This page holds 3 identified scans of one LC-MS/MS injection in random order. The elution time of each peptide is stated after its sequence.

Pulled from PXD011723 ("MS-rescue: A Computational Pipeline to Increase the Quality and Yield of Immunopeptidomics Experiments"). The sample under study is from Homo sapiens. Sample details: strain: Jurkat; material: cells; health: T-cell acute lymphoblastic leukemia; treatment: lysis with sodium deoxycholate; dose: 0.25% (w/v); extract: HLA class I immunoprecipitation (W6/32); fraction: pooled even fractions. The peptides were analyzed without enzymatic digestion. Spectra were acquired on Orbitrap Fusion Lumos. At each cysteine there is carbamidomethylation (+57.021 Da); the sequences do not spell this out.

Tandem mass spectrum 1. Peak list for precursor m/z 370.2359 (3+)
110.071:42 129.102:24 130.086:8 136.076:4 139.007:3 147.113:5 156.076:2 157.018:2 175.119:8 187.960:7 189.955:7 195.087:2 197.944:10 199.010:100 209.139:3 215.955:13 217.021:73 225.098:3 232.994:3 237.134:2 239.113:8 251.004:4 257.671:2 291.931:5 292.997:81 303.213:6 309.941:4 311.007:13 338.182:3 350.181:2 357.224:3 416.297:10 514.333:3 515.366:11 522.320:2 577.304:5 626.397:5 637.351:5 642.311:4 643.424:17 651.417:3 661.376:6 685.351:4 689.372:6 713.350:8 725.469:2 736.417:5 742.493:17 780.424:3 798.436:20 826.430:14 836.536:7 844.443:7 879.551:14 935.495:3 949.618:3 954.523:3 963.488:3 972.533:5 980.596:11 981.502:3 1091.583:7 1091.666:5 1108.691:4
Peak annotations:
* 175.12 = y1
* 303.21 = y2
* 416.30 = y3
* 515.37 = y4
* 643.42 = y5
* 742.49 = y6
* 879.55 = y7
* 980.60 = y8
* 626.40 = y5-NH3
* 725.47 = y6-NH3
* 350.18 = b3-NH3
* 577.30 = b5-NH3
* 1108.69 = p
* 338.18 = int. THV
* 110.07 = H immonium
First choice: KTHVQVIKR, probability 0.99
Retention time: 22.3 min

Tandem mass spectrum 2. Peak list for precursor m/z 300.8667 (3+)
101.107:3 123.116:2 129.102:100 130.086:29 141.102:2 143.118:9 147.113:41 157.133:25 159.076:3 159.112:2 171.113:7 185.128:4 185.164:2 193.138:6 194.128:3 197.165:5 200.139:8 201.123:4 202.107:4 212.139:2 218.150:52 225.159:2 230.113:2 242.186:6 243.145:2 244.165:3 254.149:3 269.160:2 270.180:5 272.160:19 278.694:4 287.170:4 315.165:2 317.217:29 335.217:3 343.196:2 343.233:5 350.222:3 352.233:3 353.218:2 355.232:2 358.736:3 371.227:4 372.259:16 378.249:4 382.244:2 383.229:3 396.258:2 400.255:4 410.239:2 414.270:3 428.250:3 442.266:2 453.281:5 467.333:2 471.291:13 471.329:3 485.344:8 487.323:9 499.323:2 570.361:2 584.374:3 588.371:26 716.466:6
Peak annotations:
* 147.11 = y1
* 218.15 = y2
* 317.22 = y3
* 159.11 = y3^2
* 487.32 = y5
* 244.17 = y5^2
* 588.37 = y6
* 716.47 = y7
* 358.74 = y7^2
* 185.13 = b2
* 414.27 = b4
* 471.29 = b5
* 584.37 = b6
* 129.10 = y1-H2O
* 130.09 = y1-NH3
* 200.14 = y2-H2O
* 201.12 = y2-NH3
* 570.36 = y6-H2O
* 350.22 = y7-NH3^2
* 396.26 = b4-H2O
* 453.28 = b5-H2O
* 157.13 = a2
* 143.12 = int. GI-CO
* 159.08 = int. TG
* 171.11 = int. GI
* 242.19 = int. LK
* 254.15 = int. TGI-H2O
* 269.16 = int. KTG-H2O
* 270.18 = int. GIV
* 272.16 = int. TGI
* 287.17 = int. KTG
* 343.23 = int. LKT
* 371.23 = int. TGIV
* 400.26 = int. LKTG
* 101.11 = K immonium
First choice: ALKTGIVAK, probability 0.99
Retention time: 29.6 min

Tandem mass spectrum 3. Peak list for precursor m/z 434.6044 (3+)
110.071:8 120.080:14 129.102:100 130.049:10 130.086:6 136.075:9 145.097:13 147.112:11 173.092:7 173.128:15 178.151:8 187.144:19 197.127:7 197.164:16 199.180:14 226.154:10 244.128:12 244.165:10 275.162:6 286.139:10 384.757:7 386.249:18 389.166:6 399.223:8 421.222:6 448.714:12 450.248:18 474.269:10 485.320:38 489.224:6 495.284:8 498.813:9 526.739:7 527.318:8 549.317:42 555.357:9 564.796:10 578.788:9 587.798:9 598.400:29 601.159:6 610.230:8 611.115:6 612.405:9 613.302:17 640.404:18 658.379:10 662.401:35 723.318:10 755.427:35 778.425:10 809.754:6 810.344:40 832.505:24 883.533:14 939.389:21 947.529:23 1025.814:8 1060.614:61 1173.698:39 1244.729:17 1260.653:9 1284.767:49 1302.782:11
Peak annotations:
* 147.11 = y1
* 450.25 = y3
* 549.32 = y4
* 275.16 = y4^2
* 662.40 = y5
* 832.51 = y7
* 947.53 = y8
* 474.27 = y8^2
* 1060.61 = y9
* 1173.70 = y10
* 527.32 = b5
* 640.40 = b6
* 129.10 = y1-H2O
* 130.09 = y1-NH3
* 386.25 = y3-CH4SO
* 485.32 = y4-CH4SO
* 598.40 = y5-CH4SO
* 883.53 = y8-CH4SO
* 612.41 = a6
* 286.14 = int. IDG
* 399.22 = int. IIDG
First choice: KIIDGLLVM(+15.99)RK, probability 0.99
Retention time: 44.7 min